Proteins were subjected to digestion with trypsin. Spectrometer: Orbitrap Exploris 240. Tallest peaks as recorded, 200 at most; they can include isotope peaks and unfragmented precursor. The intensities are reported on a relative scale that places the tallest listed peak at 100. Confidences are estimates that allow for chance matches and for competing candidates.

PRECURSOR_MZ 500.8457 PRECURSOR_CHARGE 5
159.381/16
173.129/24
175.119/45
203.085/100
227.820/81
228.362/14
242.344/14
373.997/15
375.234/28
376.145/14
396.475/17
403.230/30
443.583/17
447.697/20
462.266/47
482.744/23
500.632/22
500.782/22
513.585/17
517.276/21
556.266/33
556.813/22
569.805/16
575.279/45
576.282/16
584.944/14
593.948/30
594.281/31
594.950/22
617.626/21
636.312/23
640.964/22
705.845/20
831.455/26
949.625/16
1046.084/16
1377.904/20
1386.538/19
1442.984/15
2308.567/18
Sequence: AMDRIFTLHADHEQNASTSTVR
Confidence: 0.90
Molecular formula: C104H166N34O36S | Monoisotopic mass: 2499.1925 Da | Precursor mass error: -0.1 ppm | Backbone bonds with an ion: 7 of 21 | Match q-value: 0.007
Annotation: 175.119 is y1; 375.234 is y3; 462.266 is y4; 203.085 is b2; 636.312 is b11 2+; 593.948 is b15 3+; 617.626 is b16 3+; 569.805 is b10-H2O 2+; 594.281 is b15 3+ 13C